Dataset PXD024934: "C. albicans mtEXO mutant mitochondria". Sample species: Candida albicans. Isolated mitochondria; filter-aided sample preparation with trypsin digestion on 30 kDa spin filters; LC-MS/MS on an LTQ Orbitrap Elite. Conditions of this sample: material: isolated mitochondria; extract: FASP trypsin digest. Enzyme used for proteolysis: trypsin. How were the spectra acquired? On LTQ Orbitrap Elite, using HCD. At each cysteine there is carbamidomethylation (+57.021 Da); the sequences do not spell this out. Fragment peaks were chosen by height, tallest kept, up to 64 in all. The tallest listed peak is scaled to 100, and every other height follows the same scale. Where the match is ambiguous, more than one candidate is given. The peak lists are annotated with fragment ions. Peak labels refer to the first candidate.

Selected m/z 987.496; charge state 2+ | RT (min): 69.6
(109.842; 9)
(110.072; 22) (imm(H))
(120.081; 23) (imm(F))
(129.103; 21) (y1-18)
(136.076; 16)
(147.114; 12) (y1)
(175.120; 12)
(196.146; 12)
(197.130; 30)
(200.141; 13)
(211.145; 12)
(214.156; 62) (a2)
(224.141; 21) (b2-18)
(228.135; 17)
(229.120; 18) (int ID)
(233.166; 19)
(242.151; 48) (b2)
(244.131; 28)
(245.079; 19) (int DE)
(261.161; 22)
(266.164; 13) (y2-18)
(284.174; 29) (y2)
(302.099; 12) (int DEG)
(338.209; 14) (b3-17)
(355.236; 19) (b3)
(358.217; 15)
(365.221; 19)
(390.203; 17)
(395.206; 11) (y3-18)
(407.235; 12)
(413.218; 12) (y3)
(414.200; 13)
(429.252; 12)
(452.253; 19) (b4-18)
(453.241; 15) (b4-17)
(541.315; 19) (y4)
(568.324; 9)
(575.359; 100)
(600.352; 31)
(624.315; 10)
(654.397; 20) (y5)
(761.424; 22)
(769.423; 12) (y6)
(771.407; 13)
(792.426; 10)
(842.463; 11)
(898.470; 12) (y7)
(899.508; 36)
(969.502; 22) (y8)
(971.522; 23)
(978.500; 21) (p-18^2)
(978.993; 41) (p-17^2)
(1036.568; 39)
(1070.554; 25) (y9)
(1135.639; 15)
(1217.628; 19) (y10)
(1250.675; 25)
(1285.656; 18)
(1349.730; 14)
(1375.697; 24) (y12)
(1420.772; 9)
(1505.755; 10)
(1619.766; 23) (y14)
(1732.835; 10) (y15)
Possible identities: {"QLIDEGTFTAEDIKEHK": "near certain, 99%"}
Theoretical neutral mass: 1972.9742 Da; Bonds covered: 13 of 16; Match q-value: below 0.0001; From protein: 2-oxoglutarate dehydrogenase, mitochondrial (KGD1, A0A1D8PJ26); Residues: 525-541; Taxon: Candida albicans
Likely also present: LFEYAVDVHGNKPALGSR [z=2] - 175.12 [y1] | 261.16 [b2] | 390.20 [b3] | 600.35 [y6] | 899.51 [y9] | 1036.57 [y10] | 1135.64 [y11] | 1250.68 [y12] | 1349.73 [y13] | 1420.77 [y14]